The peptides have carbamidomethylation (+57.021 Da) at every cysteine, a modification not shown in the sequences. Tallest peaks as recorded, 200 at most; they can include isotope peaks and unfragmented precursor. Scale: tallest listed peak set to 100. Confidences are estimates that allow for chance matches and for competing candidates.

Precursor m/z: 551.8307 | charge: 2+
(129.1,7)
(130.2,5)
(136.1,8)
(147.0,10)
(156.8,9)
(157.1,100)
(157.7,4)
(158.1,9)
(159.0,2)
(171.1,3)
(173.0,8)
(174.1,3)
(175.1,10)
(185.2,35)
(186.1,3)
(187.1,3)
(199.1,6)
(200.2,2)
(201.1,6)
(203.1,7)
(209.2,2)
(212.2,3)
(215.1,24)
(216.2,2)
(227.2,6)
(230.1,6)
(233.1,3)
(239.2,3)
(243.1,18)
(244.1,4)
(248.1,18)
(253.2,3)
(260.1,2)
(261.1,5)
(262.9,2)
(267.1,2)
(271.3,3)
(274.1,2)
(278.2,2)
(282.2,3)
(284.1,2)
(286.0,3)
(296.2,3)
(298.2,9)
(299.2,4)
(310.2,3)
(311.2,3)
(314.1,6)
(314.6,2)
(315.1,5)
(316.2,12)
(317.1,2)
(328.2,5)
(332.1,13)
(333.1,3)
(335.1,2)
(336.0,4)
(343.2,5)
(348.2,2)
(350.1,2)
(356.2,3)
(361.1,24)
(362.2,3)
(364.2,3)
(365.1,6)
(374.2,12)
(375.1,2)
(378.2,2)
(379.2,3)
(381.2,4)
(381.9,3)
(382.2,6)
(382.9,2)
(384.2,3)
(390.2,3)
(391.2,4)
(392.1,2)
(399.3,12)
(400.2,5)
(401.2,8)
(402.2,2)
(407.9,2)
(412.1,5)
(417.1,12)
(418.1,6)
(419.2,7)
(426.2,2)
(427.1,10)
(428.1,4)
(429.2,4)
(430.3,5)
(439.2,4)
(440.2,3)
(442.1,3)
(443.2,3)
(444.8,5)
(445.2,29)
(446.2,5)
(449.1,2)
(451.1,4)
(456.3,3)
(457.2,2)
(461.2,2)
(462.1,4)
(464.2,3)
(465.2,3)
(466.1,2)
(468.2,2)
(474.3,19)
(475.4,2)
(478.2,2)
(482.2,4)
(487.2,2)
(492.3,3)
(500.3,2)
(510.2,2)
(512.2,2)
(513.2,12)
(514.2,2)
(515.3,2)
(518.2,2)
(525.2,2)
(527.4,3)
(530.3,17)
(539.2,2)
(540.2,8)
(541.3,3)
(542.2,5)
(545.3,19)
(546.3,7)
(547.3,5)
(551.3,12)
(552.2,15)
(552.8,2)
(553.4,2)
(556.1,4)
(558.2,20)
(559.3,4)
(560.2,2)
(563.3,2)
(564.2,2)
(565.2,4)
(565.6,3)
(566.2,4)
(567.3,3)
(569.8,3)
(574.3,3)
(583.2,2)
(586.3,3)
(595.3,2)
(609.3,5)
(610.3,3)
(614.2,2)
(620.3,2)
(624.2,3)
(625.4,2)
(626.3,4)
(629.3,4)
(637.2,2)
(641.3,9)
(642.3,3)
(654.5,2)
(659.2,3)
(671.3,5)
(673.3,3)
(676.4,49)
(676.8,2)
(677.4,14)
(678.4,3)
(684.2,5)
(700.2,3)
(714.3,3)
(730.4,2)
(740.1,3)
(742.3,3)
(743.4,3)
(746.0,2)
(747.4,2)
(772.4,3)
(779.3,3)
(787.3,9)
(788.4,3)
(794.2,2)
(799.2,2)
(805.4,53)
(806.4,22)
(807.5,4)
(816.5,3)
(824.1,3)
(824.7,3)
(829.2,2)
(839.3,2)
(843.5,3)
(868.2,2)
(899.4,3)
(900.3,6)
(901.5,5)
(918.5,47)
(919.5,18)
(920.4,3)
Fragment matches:
  147.0 y1 +K
  248.1 y2 +T
  361.1 y3 +L
  474.3 y4 +L
  545.3 y5 +A
  676.4 y6 +M
  805.4 y7 +E
  918.5 y8 +L
  185.2 b2 +AI
  298.2 b3 +L
  427.1 b4 +E
  558.2 b5 +M
  629.3 b6 +A
  742.3 b7 +L
  540.2 b5-H2O
  157.1 a2
  399.3 a4
  530.3 a5
  362.2 y3 isotope
  428.1 b4 isotope
  475.4 y4 isotope
  541.3 b5-H2O isotope
  546.3 y5 isotope
  559.3 b5 isotope
  806.4 y7 isotope
  919.5 y8 isotope
Putative peptide: AILEMALLTK (0.99)
Formula: C50H91N11O14S | Precursor error: +0.1 ppm | Share of listed intensity explained: 41% | Cleavages seen: 8 of 9 | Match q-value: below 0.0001

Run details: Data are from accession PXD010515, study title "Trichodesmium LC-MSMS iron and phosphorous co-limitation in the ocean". Source species: Trichodesmium erythraeum IMS101. The sample: strain: IMS101. Proteolytic enzyme: trypsin. The instrument was Orbitrap Fusion. Fragments were measured at unit resolution, so match them within 0.5 m/z.